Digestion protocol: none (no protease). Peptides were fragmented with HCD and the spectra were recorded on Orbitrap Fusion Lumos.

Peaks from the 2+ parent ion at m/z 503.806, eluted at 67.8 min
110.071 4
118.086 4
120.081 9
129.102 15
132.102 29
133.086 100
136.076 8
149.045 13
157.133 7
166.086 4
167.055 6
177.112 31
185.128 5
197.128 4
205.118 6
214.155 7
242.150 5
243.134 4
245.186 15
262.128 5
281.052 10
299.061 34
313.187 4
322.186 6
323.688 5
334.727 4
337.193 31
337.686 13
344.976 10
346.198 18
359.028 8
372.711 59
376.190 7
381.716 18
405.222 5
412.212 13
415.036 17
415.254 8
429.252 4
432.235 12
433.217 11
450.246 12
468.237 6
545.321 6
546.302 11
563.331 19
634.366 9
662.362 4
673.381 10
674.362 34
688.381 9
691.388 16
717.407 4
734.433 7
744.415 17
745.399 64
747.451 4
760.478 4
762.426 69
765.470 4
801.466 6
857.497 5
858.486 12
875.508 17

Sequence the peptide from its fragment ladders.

The neutral mass is 1005.597 Da for the 2+ precursor at m/z 503.806.

b fragments, read from the N-terminus, starting with one proton (1.007):
b2 242.150: +241.143 = a gap that may be L/I + Q (this step gives no order)
b3 313.187: +71.037 = A
b4 450.246: +137.059 = H
b5 563.331: +113.085 = L/I
b6 691.388: +128.057 = Q
b7 762.426: +71.038 = A
b8 875.508: +113.082 = L/I
Last b ion to MH+ minus water: 113.09 = L/I

Partial sequence: (241.143 Da)AHLQALL. Read L as L or I.

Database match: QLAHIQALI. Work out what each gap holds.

241.143 = QL (calculated 241.143)
Its calculated mass is 1005.597 Da, and the precursor gives 1005.597.

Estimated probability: 0.99
Ion assignments:
b7	762.426
b7-NH3	745.399
b7-H2O 2+	372.711
b6-NH3	674.362
b6-H2O 2+	337.193
y1	132.102
b5	563.331
b7 2+	381.716
b6 2+	346.198
b8	875.508
b7-H2O	744.415
b6	691.388
y2	245.186
b6-NH3 2+	337.686
b8-NH3	858.486
b4	450.246
b4-H2O	432.235
b5-NH3	546.302
b4-NH3	433.217
b6-H2O	673.381
int. LA-CO	157.133
a7	734.433
a2	214.155
int. LAH	322.186
b5-H2O	545.321
b8-H2O	857.497
int. LA	185.128
b2	242.150
b8-H2O 2+	429.252
b3	313.187
Imm-H	110.071